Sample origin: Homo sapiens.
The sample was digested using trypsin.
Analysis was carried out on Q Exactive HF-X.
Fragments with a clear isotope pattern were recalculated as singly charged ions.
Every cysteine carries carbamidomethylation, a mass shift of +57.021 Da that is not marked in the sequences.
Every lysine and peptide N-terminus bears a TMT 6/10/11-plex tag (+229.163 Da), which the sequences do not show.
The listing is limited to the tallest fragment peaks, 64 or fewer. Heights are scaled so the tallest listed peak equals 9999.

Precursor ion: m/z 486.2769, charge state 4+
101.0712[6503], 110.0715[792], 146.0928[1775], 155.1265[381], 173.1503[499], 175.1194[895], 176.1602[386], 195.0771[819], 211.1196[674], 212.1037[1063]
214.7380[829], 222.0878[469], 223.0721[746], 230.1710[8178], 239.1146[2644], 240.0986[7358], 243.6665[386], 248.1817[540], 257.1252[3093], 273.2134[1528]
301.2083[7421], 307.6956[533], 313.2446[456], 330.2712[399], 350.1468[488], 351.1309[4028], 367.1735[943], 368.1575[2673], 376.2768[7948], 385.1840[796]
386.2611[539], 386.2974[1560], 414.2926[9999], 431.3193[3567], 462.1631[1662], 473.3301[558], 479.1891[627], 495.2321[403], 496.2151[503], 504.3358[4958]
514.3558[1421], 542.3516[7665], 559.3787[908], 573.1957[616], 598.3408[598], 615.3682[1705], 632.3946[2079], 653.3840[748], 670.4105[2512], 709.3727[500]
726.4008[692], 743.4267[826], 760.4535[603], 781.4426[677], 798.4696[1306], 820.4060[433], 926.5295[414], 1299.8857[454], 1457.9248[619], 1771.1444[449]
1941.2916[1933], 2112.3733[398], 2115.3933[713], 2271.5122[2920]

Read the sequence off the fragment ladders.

Precursor neutral mass is 1941.078 Da (m/z 486.2769, charge state 4+).

y series read C-terminus first; origin at water plus a proton (19.018):
y1 376.2768: +357.2590 = K(+229.16)
y2 504.3358: +128.0590 = Q
y3 632.3946: +128.0588 = Q
y4 760.4535: +128.0589 = Q
From the final y ion to the full peptide (MH+): 1181.63 = an unresolved gap

b series read N-terminus first; origin at a proton (1.007):
b1 301.2083: +300.2010 = A with the terminal +229.16
b2 414.2926: +113.0843 = L/I
b3 542.3516: +128.0590 = Q
b4 670.4105: +128.0589 = Q
b5 798.4696: +128.0591 = Q
b6 926.5295: +128.0599 = Q

Given the precursor mass, the b ion at 926.5295 and the y ion at 760.4535 break bonds that are 256.11 apart: maybe Q + Q

What the steps support is ALQQQQ{256.11}QQQK; they leave the rest open. I and L are not distinguished.

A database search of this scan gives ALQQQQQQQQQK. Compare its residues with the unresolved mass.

256.11 Da is QQ, whose residues add up to 256.117.
Whole peptide: calculated 1941.080 Da, measured 1941.078.

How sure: near certain
Annotation: 101.0712: imm. Q; 230.1710: intact tag; 257.1252: int(QQ); 273.2134: a1; 301.2083: b1; 376.2768: y1; 385.1840: int(QQQ); 386.2974: a2; 414.2926: b2; 504.3358: y2; 514.3558: a3; 542.3516: b3; 615.3682: y3-NH3; 632.3946: y3; 653.3840: b4-NH3; 670.4105: b4; 743.4267: y4-NH3; 760.4535: y4; 781.4426: b5-NH3; 798.4696: b5; 926.5295: b6